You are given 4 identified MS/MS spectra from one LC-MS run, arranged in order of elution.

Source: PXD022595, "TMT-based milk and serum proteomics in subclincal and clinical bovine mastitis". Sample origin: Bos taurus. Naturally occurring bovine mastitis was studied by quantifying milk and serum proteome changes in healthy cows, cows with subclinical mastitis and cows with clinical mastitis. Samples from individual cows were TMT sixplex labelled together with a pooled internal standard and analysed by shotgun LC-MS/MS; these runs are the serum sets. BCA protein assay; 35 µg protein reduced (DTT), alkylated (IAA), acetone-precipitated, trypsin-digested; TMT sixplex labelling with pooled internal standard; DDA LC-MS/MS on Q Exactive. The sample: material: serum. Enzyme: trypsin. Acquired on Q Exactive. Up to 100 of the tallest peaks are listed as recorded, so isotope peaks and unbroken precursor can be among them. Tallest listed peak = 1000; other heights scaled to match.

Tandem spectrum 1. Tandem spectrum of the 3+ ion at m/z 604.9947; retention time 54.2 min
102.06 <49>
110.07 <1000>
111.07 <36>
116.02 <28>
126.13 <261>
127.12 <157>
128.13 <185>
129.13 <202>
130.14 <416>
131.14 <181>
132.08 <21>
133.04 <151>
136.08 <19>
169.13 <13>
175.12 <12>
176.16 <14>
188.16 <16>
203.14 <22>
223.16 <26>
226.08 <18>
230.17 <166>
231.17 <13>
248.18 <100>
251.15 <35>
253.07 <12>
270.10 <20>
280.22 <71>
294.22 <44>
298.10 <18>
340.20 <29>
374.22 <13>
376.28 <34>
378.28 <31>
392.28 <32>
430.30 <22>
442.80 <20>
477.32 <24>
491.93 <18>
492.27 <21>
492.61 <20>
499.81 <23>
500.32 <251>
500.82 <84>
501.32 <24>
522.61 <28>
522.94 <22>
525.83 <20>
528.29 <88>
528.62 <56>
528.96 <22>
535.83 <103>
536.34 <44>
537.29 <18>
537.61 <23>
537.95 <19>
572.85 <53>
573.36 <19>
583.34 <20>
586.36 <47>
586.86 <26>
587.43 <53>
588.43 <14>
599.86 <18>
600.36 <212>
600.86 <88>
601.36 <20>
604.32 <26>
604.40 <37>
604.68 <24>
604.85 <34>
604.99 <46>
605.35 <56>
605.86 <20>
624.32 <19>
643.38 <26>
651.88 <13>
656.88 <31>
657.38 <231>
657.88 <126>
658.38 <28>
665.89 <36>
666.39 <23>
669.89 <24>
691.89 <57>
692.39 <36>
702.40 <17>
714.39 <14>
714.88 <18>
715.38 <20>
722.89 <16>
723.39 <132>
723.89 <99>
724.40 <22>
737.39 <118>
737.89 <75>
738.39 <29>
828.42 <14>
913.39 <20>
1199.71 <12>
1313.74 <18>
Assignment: [TMT6plex]-K[TMT6plex]PVTDAENC[Carbamidomethyl]HLA
P(correct): 0.99
Modifications: a TMT 6/10/11-plex tag on the N-terminus, a TMT 6/10/11-plex tag on K1 and carbamidomethylation on C9
Matched intensity: 72%
Termini: one end was not made by the enzyme
Explained peaks:
102.06 immonium E
110.07 immonium H
111.07 immonium H M+1
126.13 reporter ion
127.12 reporter ion
128.13 reporter ion
129.13 reporter ion
130.14 reporter ion
131.14 reporter ion
133.04 immonium C(cam)
203.14 y2
223.16 internal-HL-CO
230.17 tag ion
231.17 tag ion M+1
251.15 internal-HL
270.10 internal-C[Carbamidomethyl]H-CO
294.22 b1++
298.10 internal-C[Carbamidomethyl]H
340.20 y3
392.28 b3++
442.80 b4++
500.32 b5++
500.82 b5++ M+1
501.32 b5++ M+2
535.83 b6++
536.34 b6++ M+1
587.43 b1
588.43 b1 M+1
600.36 b7++
600.86 b7++ M+1
601.36 b7++ M+2
604.99 prec+++
657.38 b8++
657.88 b8++ M+1
658.38 b8++ M+2
737.39 b9++
737.89 b9++ M+1
738.39 b9++ M+2
1199.71 b7
1313.74 b8

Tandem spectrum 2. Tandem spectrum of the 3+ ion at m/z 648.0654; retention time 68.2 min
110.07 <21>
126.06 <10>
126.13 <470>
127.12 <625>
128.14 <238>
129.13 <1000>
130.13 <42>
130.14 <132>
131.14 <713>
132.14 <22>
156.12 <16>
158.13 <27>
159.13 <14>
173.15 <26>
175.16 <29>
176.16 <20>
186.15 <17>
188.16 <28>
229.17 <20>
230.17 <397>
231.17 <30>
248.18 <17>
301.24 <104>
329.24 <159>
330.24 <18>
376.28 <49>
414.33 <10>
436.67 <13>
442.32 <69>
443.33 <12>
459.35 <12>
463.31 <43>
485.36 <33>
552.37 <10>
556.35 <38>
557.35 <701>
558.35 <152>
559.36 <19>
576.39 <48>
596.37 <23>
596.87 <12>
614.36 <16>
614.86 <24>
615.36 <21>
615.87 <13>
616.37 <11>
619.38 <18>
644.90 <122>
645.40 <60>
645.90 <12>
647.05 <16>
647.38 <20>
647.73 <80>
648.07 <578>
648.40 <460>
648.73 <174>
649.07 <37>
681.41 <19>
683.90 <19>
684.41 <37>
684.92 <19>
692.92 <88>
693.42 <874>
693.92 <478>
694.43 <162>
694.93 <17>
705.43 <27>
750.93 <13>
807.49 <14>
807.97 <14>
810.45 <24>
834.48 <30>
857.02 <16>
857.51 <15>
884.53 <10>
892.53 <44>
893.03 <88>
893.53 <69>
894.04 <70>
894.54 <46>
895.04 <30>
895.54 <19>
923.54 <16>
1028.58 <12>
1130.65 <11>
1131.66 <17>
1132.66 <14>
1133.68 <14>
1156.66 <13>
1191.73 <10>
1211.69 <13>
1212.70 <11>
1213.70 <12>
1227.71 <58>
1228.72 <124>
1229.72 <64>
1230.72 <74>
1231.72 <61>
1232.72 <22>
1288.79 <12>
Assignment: [TMT6plex]-VLDPPK[TMT6plex]EELSK[TMT6plex]
P(correct): 0.99
Modifications: a TMT 6/10/11-plex tag on the N-terminus, a TMT 6/10/11-plex tag on K6 and a TMT 6/10/11-plex tag on K11
Matched intensity: 84%
Termini: one end was not made by the enzyme
Explained peaks:
126.13 reporter ion
127.12 reporter ion
128.14 reporter ion
129.13 reporter ion
130.13 reporter ion
130.14 reporter ion
131.14 reporter ion
132.14 reporter ion M+1
230.17 tag ion
231.17 tag ion M+1
301.24 a1
329.24 b1
330.24 b1 M+1
376.28 y1
414.33 a2
442.32 b2
443.33 b2 M+1
463.31 y2
552.37 internal-PPK[TMT6plex]
557.35 b3
558.35 b3 M+1
559.36 b3 M+2
576.39 y3
596.37 y6++
596.87 y6++ M+1
619.38 b7++
644.90 y7++
645.40 y7++ M+1
645.90 y7++ M+2
648.07 prec+++
648.40 prec+++ M+1
648.73 prec+++ M+2
649.07 prec+++ M+3
681.41 internal-PPK[TMT6plex]E
683.90 b8++
684.41 y8-H2O++
684.92 y8-H2O++ M+1
693.42 y8++
693.92 y8++ M+1
694.43 y8++ M+2
694.93 y8++ M+3
705.43 y4
750.93 y9++
810.45 internal-PPK[TMT6plex]EE
834.48 y5
923.54 internal-PPK[TMT6plex]EEL
1191.73 y6
1288.79 y7

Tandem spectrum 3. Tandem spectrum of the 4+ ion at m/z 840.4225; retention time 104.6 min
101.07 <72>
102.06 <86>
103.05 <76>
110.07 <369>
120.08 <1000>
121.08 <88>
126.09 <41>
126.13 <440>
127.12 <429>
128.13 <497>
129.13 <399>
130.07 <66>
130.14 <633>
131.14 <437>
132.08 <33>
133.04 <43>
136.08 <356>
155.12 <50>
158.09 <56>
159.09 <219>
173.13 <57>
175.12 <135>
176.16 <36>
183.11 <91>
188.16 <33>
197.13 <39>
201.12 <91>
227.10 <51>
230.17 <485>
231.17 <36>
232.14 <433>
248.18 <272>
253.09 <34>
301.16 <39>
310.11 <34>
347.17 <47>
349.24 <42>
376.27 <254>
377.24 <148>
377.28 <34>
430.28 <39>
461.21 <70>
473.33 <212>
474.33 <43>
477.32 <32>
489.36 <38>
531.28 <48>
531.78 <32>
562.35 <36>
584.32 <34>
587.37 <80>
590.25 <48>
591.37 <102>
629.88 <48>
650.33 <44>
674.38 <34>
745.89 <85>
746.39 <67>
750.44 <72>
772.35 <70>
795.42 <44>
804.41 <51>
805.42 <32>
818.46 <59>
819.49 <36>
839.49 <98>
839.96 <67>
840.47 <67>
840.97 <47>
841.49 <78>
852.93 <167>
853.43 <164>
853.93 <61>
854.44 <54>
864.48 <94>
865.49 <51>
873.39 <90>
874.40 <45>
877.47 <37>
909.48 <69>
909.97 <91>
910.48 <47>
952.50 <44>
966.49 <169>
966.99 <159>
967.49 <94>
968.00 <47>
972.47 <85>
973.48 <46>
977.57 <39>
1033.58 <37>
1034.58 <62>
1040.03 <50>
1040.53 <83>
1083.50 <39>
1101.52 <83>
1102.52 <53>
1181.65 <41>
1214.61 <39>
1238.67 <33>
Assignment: [TMT6plex]-FPLYNLGFGHDVDLNFLEVM[Oxidation]SLENN[Deamidated]GR with an M+2 precursor
P(correct): 0.90
Modifications: a TMT 6/10/11-plex tag on the N-terminus, oxidation on M20 and deamidation on N25
Matched intensity: 74%
Explained peaks:
102.06 immonium E
110.07 immonium H
120.08 immonium F
121.08 immonium F M+1
126.13 reporter ion
127.12 reporter ion
128.13 reporter ion
129.13 reporter ion
130.14 reporter ion
131.14 reporter ion
136.08 immonium Y
158.09 y1-NH3
173.13 internal-SL-CO
175.12 y1
183.11 internal-SL-H2O
201.12 internal-SL
230.17 tag ion
231.17 tag ion M+1
232.14 y2
253.09 internal-HD
310.11 internal-GHD
347.17 y3
349.24 a1
377.24 b1
461.21 y4
587.37 b3
590.25 y5
745.89 b11++
746.39 b11++ M+1
750.44 b4
772.35 y7-H2O
795.42 b12++
852.93 b13++
853.43 b13++ M+1
853.93 b13++ M+2
864.48 b5
865.49 b5 M+1
909.48 b14++
909.97 b14++ M+1
910.48 b14++ M+2
966.49 b15++
966.99 b15++ M+1
967.49 b15++ M+2
968.00 b15++ M+3
972.47 y9-CH4SO
973.48 y9-CH4SO M+1
977.57 b6
1034.58 b7
1040.03 b16++
1040.53 b16++ M+1
1101.52 y10-CH4SO
1102.52 y10-CH4SO M+1
1181.65 b8
1238.67 b9

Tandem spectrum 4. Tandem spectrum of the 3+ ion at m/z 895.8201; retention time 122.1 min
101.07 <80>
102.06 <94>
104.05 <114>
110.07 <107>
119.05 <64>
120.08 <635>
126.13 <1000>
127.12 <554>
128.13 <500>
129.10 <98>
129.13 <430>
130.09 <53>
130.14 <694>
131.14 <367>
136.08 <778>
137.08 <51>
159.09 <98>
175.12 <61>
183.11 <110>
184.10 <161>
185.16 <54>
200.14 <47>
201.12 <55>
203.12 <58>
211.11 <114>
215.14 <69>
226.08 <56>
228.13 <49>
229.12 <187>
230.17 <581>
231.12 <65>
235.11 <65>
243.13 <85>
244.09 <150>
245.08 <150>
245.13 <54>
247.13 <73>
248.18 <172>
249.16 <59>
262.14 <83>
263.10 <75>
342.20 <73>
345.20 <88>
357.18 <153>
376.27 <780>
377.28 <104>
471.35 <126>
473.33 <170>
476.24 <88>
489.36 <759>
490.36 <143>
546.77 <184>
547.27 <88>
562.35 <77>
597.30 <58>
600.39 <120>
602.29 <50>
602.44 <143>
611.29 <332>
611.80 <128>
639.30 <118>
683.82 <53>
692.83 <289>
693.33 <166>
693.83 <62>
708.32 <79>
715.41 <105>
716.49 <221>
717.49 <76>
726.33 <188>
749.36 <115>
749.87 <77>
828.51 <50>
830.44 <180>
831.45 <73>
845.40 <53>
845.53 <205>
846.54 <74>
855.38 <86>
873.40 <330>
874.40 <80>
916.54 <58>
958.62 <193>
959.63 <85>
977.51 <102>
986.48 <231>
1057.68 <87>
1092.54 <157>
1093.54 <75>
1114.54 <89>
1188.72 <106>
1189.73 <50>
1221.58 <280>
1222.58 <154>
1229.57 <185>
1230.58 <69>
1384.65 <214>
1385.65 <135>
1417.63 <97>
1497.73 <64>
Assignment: K[TMT6plex]LEDDFDEYIMVIENIIK[TMT6plex]
P(correct): 0.99
Modifications: a TMT 6/10/11-plex tag on K1 and a TMT 6/10/11-plex tag on K18
Matched intensity: 77%
Explained peaks:
102.06 immonium E
104.05 immonium M
120.08 immonium F
126.13 reporter ion
127.12 reporter ion
128.13 reporter ion
129.13 reporter ion
130.14 reporter ion
131.14 reporter ion
136.08 immonium Y
137.08 immonium Y M+1
200.14 internal-NI-CO
203.12 internal-MV-CO
215.14 internal-LE-CO
226.08 internal-EN-H2O
228.13 internal-NI
230.17 tag ion
231.12 internal-MV
235.11 internal-DF-CO
243.13 internal-LE
244.09 internal-EN
245.08 internal-ED
245.13 internal-IM
263.10 internal-DF
342.20 internal-VIE
357.18 internal-IEN
376.27 y1
377.28 y1 M+1
471.35 b2
489.36 y2
490.36 y2 M+1
546.77 b7++
547.27 b7++ M+1
600.39 b3
602.29 b8-H2O++
602.44 y3
611.29 b8++
611.80 b8++ M+1
683.82 b9-H2O++
692.83 b9++
693.33 b9++ M+1
693.83 b9++ M+2
715.41 b4
716.49 y4
717.49 y4 M+1
749.36 b10++
828.51 y5-NH3
830.44 b5
831.45 b5 M+1
845.53 y5
958.62 y6
977.51 b6
1057.68 y7
1092.54 b7
1093.54 b7 M+1
1188.72 y8
1189.73 y8 M+1
1221.58 b8
1222.58 b8 M+1
1384.65 b9
1385.65 b9 M+1
1497.73 b10